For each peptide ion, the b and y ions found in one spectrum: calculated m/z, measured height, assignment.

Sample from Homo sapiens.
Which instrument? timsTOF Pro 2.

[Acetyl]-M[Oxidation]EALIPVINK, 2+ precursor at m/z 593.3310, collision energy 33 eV
[
* 261.156 (I=64) y2
* 319.096 (I=43) b2
* 374.240 (I=51) y3
* 390.133 (I=100) b3
* 503.217 (I=36) b4
* 570.361 (I=68) y5
* 616.301 (I=43) b5
* 683.445 (I=41) y6
* 796.529 (I=56) y7
* 867.566 (I=39) y8
* 996.609 (I=31) y9
* 1039.549 (I=36) b9
]

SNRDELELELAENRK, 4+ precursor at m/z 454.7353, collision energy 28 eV
[
* 417.257 (I=49) y3
* 546.299 (I=60) y4
* 602.253 (I=71) b5
* 617.337 (I=69) y5
* 715.337 (I=59) b6
* 730.421 (I=57) y6
* 757.360 (I=100) b13^2
* 859.463 (I=90) y7
]

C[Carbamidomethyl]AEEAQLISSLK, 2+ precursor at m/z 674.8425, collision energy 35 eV
[
* 347.229 (I=69) y3
* 434.261 (I=100) y4
* 490.160 (I=71) b4
* 561.197 (I=39) b5
* 660.429 (I=41) y6
* 689.256 (I=53) b6
* 788.488 (I=73) y7
* 802.340 (I=77) b7
* 859.525 (I=77) y8
* 988.567 (I=47) y9
* 1117.610 (I=39) y10
* 1188.647 (I=71) y11
]

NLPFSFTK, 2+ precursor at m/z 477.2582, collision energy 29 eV
[
* 325.187 (I=34) b3
* 395.229 (I=53) y3
* 482.261 (I=29) y4
* 629.329 (I=20) y5
* 706.356 (I=36) b6
* 726.382 (I=100) y6
* 839.466 (I=31) y7
]

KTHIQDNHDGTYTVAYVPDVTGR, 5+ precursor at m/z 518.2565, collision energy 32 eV
[
* 322.672 (I=26) y6^2
* 333.188 (I=22) y3
* 362.193 (I=24) b6^2
* 367.209 (I=12) b3
* 432.257 (I=58) y4
* 480.293 (I=14) b4
* 545.257 (I=2) b9^2
* 547.283 (I=52) y5
* 573.768 (I=26) b10^2
* 624.292 (I=24) b11^2
* 644.336 (I=100) y6
* 705.823 (I=30) b12^2
* 723.378 (I=14) b6
* 743.405 (I=17) y7
* 756.347 (I=24) b13^2
* 805.882 (I=44) b14^2
* 837.421 (I=18) b7
* 841.400 (I=43) b15^2
* 906.468 (I=17) y8
* 922.932 (I=25) b16^2
* 974.480 (I=14) b8
* 1076.573 (I=12) y10
* 1146.529 (I=15) b10
]

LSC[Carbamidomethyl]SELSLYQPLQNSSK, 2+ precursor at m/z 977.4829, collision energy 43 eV
[
* 321.177 (I=52) y3
* 435.220 (I=60) y4
* 448.186 (I=45) b4
* 563.278 (I=68) y5
* 577.229 (I=87) b5
* 690.313 (I=6) b6
* 773.415 (I=100) y7
* 777.345 (I=67) b7
* 890.429 (I=68) b8
* 901.474 (I=76) y8
* 1053.492 (I=54) b9
* 1064.537 (I=92) y9
* 1177.621 (I=56) y10
* 1181.551 (I=65) b10
* 1264.653 (I=43) y11
* 1377.737 (I=31) y12
* 1391.688 (I=31) b12
]

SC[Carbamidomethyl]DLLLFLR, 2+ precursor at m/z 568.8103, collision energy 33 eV
[
* 363.097 (I=100) b3
* 548.355 (I=58) y4
* 589.265 (I=56) b5
* 661.440 (I=24) y5
* 774.524 (I=88) y6
* 889.551 (I=47) y7
]

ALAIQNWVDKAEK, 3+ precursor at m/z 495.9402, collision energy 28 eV
[
* 475.287 (I=63) y4
* 559.285 (I=73) y9^2
* 590.314 (I=47) y5
* 615.828 (I=78) y10^2
* 651.346 (I=100) y11^2
* 689.383 (I=44) y6
* 875.462 (I=43) y7
* 989.505 (I=62) y8
]

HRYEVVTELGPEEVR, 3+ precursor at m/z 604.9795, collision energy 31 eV
[
* 443.233 (I=45) b7^2
* 507.754 (I=72) b8^2
* 515.264 (I=50) y9^2
* 532.273 (I=66) y4
* 586.273 (I=47) b4
* 592.807 (I=84) b10^2
* 629.325 (I=66) y5
* 685.342 (I=46) b5
* 686.347 (I=100) y6
* 784.410 (I=59) b6
* 799.431 (I=59) y7
* 928.473 (I=37) y8
* 1014.500 (I=63) b8
]

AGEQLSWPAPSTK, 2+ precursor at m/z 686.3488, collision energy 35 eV
[
* 386.167 (I=94) b4
* 432.245 (I=100) y4
* 499.251 (I=31) b5
* 586.283 (I=79) b6
* 600.335 (I=18) y6
* 786.414 (I=60) y7
* 873.446 (I=25) y8
]

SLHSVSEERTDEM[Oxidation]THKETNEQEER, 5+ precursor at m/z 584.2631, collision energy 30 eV
[
* 304.162 (I=92) y2
* 338.182 (I=88) b3
* 433.204 (I=67) y3
* 561.263 (I=100) y4
* 611.315 (I=100) b6
* 650.300 (I=96) y10^2
* 685.813 (I=89) b12^2
* 690.305 (I=73) y5
* 905.396 (I=91) y7
]

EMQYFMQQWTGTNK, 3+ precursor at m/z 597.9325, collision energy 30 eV
[
* 362.203 (I=19) y3
* 389.149 (I=25) b3
* 419.225 (I=100) y4
* 481.738 (I=10) y8^2
* 520.273 (I=53) y5
* 552.212 (I=28) b4
* 699.281 (I=21) b5
* 706.352 (I=45) y6
* 830.321 (I=27) b6
* 834.410 (I=20) y7
* 958.380 (I=29) b7
* 962.469 (I=11) y8
* 1086.438 (I=11) b8
* 1093.510 (I=20) y9
]

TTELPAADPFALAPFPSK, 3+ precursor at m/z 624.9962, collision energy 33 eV
[
* 331.198 (I=76) y3
* 445.229 (I=41) b4
* 478.266 (I=62) y4
* 542.282 (I=65) b5
* 575.319 (I=100) y5
* 646.356 (I=55) y6
* 714.880 (I=80) y14^2
* 759.440 (I=69) y7
* 799.383 (I=37) b8
* 830.477 (I=38) y8
* 977.545 (I=44) y9
]